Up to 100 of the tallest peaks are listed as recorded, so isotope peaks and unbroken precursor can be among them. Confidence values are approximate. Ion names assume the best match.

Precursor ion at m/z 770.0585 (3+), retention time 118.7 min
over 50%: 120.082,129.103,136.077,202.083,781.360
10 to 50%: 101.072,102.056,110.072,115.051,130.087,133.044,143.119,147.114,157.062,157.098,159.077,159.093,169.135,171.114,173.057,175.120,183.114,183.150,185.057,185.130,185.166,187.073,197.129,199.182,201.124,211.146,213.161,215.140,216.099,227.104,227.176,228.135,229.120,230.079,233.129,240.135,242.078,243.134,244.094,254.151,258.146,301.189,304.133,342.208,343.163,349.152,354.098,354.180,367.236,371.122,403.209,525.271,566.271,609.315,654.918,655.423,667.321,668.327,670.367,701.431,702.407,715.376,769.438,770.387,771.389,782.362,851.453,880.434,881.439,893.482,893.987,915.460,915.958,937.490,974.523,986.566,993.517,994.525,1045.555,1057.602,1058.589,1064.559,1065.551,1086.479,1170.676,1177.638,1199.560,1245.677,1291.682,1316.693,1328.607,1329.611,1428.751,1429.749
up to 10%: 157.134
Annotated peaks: 110.072 immonium H, 120.082 immonium F, 136.077 immonium Y, 175.120 y1, 185.057 b2-NH3, 202.083 b2, 349.152 b3, 403.209 y4, 566.271 y5, 609.315 int(PLFHN), 667.321 y6, 668.327 y6 iso1, 781.360 y7, 782.362 y7 iso1, 880.434 b8, 881.439 b8 iso1, 893.482 y16 2+, 893.987 y16 2+ iso1, 993.517 y9, 994.525 y9 iso1, 1064.559 y10, 1177.638 y11, 1291.682 y12, 1428.751 b13, 1429.749 b13 iso1
Peptide call: SNFSSPLFHNLAIVNTYNGGR
Conf.: almost certain, 99%
Other candidates: none found
Mods: none | Chemical formula: C103H154N30O31 | Calculated monoisotopic mass: 2307.1396 Da | Precursor error: +6.1 ppm | Explained intensity: 36% | Protein match: Manganese/iron superoxide dismutase C-terminal domain-containing protein (FOB64_000576, A0A8H6C5X7) | Protein positions: 202-222 | Protein's organism: Candida albicans | Stretches of unproven order: S1-N2, P6-F8, N18-G20

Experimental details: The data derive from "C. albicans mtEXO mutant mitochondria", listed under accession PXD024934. The sample was prepared from Candida albicans. Conditions of this sample: material: isolated mitochondria; extract: FASP trypsin digest. Peptides were generated by digestion with trypsin. Instrument and fragmentation method: LTQ Orbitrap Elite, HCD.